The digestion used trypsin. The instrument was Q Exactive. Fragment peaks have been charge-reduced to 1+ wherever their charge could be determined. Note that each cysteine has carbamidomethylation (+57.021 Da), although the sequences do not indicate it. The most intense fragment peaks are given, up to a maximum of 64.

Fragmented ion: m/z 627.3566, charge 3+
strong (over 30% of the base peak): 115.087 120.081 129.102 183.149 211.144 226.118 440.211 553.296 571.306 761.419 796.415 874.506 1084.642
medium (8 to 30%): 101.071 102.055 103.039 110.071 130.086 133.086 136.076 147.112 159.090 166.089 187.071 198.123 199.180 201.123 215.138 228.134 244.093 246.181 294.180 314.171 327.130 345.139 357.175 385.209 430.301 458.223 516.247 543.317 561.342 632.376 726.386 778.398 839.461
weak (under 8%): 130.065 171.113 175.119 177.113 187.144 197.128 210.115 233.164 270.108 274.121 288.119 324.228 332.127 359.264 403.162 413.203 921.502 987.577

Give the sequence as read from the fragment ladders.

The precursor at m/z 627.3566 with charge 3+ has a neutral mass of 1879.048 Da.

For the y series, read from the C-terminus and start from water plus a proton (19.018):
y1 147.112: +128.094 = K
y2 246.181: +99.069 = V
y3 359.264: +113.083 = L/I
y4 430.301: +71.037 = A
y5 561.342: +131.041 = M
y6 632.376: +71.034 = A
y7 761.419: +129.043 = E
y8 874.506: +113.087 = L/I
y10 1084.642: +210.136 = a gap that fits L/I + P (order open)
The gap from the last y ion to the whole peptide (MH+) is 795.41, which corresponds to a gap (residues unknown)

b ladder, starting at 1.007 for a proton, read from the N-terminus:
b2 171.113: +170.106 = a gap that fits A + V, or G + L/I (order open)
b3 228.134: +57.021 = G
b4 357.175: +129.041 = E
b5 458.223: +101.048 = T
b6 571.306: +113.083 = L/I
b8 796.415: +225.109 = a gap that fits P + Q (order open)

These steps get as far as [170.106]GETL[225.109][210.136]LEAMALVK, leaving the gaps open. L = Leu or Ile.

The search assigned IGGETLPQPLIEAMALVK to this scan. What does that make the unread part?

IG accounts for the 170.106 gap (calc. 170.106).
PQ accounts for the 225.109 gap (calc. 225.111).
PL accounts for the 210.136 gap (calc. 210.137).
Total: 1879.049 Da calculated, 1879.048 Da from the precursor.

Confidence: near certain
Peaks accounted for:
101.071,Imm-Q
102.055,Imm-E
129.102,y1-H2O
130.086,y1-NH3
147.112,y1
171.113,b2
228.134,b3
244.093,internal GGE
246.181,y2
270.108,internal GET-H2O
274.121,internal AMA
288.119,internal GET
314.171,internal IEA
324.228,internal PLI
332.127,internal EAM
345.139,internal GGET
357.175,b4
359.264,y3
403.162,internal EAMA
430.301,y4
440.211,b5-H2O
458.223,b5
553.296,b6-H2O
561.342,y5
571.306,b6
632.376,y6
761.419,y7
796.415,b8
874.506,y8
1084.642,y10